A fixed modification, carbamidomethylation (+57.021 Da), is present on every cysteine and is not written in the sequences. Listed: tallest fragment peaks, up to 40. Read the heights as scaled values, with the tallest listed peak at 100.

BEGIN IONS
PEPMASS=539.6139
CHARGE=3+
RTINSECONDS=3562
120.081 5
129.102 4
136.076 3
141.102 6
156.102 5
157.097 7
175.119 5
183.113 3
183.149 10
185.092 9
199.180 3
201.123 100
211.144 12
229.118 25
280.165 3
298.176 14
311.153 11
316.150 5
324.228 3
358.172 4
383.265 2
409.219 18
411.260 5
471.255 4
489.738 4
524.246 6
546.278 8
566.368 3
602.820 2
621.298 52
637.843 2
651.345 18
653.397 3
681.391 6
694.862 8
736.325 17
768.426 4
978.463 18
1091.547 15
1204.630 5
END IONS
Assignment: DISPLLK[GG]DPDSFR
Chance of being right: 99%
Modified residues: a diglycine remnant of ubiquitin on K7
Molecular formula: C71H113N19O24
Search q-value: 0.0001
Species: Mus musculus
Ion assignments:
120.081 → imm. F
157.097 → internal-SP-CO
175.119 → y1
183.149 → internal-PL-CO
185.092 → internal-SP
201.123 → a2
211.144 → internal-PL
229.118 → b2
280.165 → internal-ISP-H2O
298.176 → internal-ISP
311.153 → y5^2
316.150 → b3
324.228 → internal-PLL
358.172 → internal-K[GG]D
409.219 → y3
411.260 → internal-ISPL
471.255 → internal-LK[GG]D
489.738 → y7^2
524.246 → y4
546.278 → y8^2
566.368 → internal-PLLK[GG]
602.820 → y9^2
621.298 → y5
651.345 → y10^2
681.391 → internal-PLLK[GG]D
694.862 → y11^2
736.325 → y6
978.463 → y7
1091.547 → y8
1204.630 → y9

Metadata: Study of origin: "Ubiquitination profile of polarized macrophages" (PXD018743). Source organism: Mus musculus. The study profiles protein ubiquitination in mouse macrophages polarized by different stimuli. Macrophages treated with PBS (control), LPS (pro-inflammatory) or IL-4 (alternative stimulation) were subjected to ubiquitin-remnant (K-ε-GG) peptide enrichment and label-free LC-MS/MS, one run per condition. The sample: material: macrophages; treatment: interleukin-4; extract: K-ε-GG ubiquitin remnant peptide enrichment. Digestion enzyme: trypsin. Mass spectrometer Q Exactive, fragmentation HCD.